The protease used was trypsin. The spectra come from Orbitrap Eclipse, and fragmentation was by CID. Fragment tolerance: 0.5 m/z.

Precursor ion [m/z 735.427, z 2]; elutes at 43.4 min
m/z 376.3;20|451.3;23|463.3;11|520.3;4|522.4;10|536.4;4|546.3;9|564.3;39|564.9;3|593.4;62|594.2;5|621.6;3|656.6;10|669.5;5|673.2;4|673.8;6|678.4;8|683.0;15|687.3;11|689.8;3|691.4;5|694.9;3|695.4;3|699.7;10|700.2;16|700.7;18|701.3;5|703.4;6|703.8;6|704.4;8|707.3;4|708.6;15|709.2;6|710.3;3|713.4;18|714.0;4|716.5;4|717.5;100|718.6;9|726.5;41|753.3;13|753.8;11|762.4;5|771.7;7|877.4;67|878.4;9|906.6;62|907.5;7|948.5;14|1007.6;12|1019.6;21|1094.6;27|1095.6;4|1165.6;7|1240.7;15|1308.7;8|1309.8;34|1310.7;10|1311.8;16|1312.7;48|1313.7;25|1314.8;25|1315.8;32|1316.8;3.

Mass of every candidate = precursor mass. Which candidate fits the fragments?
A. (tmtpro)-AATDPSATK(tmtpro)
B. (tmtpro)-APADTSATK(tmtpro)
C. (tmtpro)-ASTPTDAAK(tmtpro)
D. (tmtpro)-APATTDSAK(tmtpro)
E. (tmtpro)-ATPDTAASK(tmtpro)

Which one? C, (tmtpro)-ASTPTDAAK(tmtpro).

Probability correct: 0.99
Marked peaks: 376.3 -> b1, 451.3 -> y1, 463.3 -> b2, 522.4 -> y2, 536.4 -> a3, 546.3 -> b3-H2O, 564.3 -> b3, 593.4 -> y3, 594.2 -> y3 isotope, 691.4 -> y4-NH3, 708.6 -> y4, 726.5 -> precursor-H2O 2+, 762.4 -> b5, 877.4 -> b6, 878.4 -> b6 isotope, 906.6 -> y6, 907.5 -> y6 isotope, 948.5 -> b7, 1007.6 -> y7, 1019.6 -> b8, 1094.6 -> y8, 1095.6 -> y8 isotope